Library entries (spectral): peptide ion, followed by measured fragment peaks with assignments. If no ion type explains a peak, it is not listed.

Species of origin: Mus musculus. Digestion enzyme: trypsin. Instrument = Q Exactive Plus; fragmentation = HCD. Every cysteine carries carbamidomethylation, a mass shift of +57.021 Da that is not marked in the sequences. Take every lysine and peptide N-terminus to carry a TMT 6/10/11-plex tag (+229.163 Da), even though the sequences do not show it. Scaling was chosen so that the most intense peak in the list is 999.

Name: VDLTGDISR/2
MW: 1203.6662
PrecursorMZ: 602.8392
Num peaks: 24
112.087 100 imm R-NH3
157.108 47 y1-H2O+
158.092 230 y1-NH3+
175.118 844 y1+
201.123 90 internal IS
230.169 973 cleaved tag
245.124 253 y2-NH3+
262.150 123 y2+
274.102 128 internal TGD
301.243 284 a1+
329.238 240 b1+
357.223 92 y3-H2O+
358.206 47 y3-NH3+
375.234 999 y3+
387.187 54 internal DLTG
444.264 628 b2+
557.348 190 b3+
593.832 117 p-H2O++
648.330 71 y6+
658.393 58 b4+
715.417 84 b5+
761.412 374 y7+
830.442 820 b6+
876.435 120 y8+
Posterior probability: 0.99

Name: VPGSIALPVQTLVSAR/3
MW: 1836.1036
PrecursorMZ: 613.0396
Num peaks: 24
101.071 88 imm Q
158.092 105 y1-NH3+
169.133 509 internal PV-CO
175.118 367 y1+
197.128 219 internal PV
230.169 999 cleaved tag
246.155 171 y2+
301.242 258 a1+
325.185 255 internal PVQ
329.237 689 b1+
333.187 145 y3+
426.232 165 internal PVQT
432.254 157 y4+
545.338 107 y5+
552.332 253 b4-H2O+
570.342 668 b4+
646.384 239 y6+
655.429 121 a5+
683.425 546 b5+
754.462 752 b6+
774.443 371 y7+
867.544 187 b7+
873.508 116 y8+
970.563 768 y9+
Posterior probability: 0.99

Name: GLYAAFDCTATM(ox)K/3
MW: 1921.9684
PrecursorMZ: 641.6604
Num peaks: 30
120.081 999 imm F
133.043 135 imm C(cam)
136.075 65 imm Y
145.097 64 internal TA-CO
173.091 46 internal TA
191.117 85 internal AF-CO
219.112 61 internal AF
230.169 323 cleaved tag
263.102 199 internal FD
287.190 90 b1+
312.682 81 y3++
334.139 80 internal AFD
372.279 91 a2+
376.274 492 y1+
400.274 214 b2+
459.311 279 y2-CH4SO+
523.309 152 y2+
535.343 68 a3+
560.359 320 y3-CH4SO+
563.337 390 b3+
606.381 72 a4+
624.357 182 y3+
631.395 223 y4-CH4SO+
634.374 722 b4+
677.421 69 a5+
695.393 81 y4+
705.411 842 b5+
732.442 87 y5-CH4SO+
852.479 100 b6+
967.504 192 b7+
Posterior probability: 0.99

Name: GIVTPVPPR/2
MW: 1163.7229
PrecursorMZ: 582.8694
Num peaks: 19
112.087 132 imm R-NH3
158.092 102 y1-NH3+
175.119 585 y1+
230.170 718 cleaved tag
255.145 376 y2-NH3+
272.171 78 y2+
287.191 376 b1+
352.198 999 y3-NH3+
369.224 435 y3+
372.281 360 a2+
400.276 448 b2+
471.350 70 a3+
499.344 410 b3+
565.346 202 y5+
600.391 650 b4+
666.396 106 y6+
765.461 165 y7+
768.518 237 a6+
796.513 481 b6+
Posterior probability: 0.99

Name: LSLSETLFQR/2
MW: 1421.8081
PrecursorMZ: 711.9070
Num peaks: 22
112.087 57 imm R-NH3
120.081 362 imm F
158.092 95 y1-NH3+
175.118 529 y1+
230.169 999 cleaved tag
276.133 98 internal FQ
286.150 136 y2-NH3+
315.258 265 a1+
343.253 282 b1+
430.285 208 b2+
433.218 87 y3-NH3+
543.369 132 b3+
630.401 99 b4+
664.375 156 y5+
759.442 211 b5+
842.477 114 b6-H2O+
860.489 230 b6+
880.446 94 y7+
973.573 105 b7+
993.532 66 y8+
1080.563 222 y9+
1120.642 56 b8+
Posterior probability: 0.99

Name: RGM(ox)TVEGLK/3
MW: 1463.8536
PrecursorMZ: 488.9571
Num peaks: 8
102.055 37 imm E
230.169 328 cleaved tag
376.274 331 y1+
467.624 999 p-CH4SO+++
546.380 223 y3+
657.409 41 y4-H2O+
675.421 161 y4+
774.490 62 y5+
Posterior probability: 0.99